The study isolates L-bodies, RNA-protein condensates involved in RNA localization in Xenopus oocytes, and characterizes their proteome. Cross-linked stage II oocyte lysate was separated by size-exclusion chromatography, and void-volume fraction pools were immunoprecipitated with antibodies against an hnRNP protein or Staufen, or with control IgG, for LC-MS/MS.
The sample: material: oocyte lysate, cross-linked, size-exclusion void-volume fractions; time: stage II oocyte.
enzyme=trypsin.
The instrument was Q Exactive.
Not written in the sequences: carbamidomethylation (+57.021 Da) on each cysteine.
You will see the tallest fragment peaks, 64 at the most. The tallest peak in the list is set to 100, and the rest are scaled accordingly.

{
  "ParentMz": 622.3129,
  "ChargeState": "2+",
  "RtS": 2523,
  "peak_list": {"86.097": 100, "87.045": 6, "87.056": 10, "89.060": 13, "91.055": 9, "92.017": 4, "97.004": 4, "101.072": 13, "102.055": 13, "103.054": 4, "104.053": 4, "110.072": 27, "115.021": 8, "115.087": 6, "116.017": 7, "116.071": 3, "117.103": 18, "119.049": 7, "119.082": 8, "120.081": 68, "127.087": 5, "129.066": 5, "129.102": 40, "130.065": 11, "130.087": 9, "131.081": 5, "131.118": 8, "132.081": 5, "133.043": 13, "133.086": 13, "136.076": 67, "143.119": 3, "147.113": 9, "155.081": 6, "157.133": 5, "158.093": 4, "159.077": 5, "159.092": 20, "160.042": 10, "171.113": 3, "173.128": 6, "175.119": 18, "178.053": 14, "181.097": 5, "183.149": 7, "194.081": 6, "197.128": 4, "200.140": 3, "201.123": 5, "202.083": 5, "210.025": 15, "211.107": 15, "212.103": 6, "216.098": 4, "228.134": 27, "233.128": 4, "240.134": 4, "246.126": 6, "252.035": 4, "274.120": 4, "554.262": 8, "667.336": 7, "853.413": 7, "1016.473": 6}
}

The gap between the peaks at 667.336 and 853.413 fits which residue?
The interval measures 186.077 and matches tryptophan (W), residue mass 186.079.

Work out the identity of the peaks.
imm. L/I: 86.097
imm. Q: 101.072
imm. E: 102.055
imm. Y: 136.076
y(1)-NH3: 158.093
imm. W: 159.092
y(1): 175.119
a(2): 200.140
b(2)-NH3: 211.107
b(2): 228.134
y(4): 554.262
y(5): 667.336
y(6): 853.413
y(7): 1016.473

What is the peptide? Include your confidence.
VQYWIESYR
How sure: 0.90

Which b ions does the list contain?
b2.

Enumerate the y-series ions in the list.
y1, y4, y5, y6 and y7.

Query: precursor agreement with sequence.
That is an error of +6.4 ppm, since the calculated m/z is 622.3089.

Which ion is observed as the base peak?
m/z 86.097 is imm. L/I: the immonium ion of leucine or isoleucine.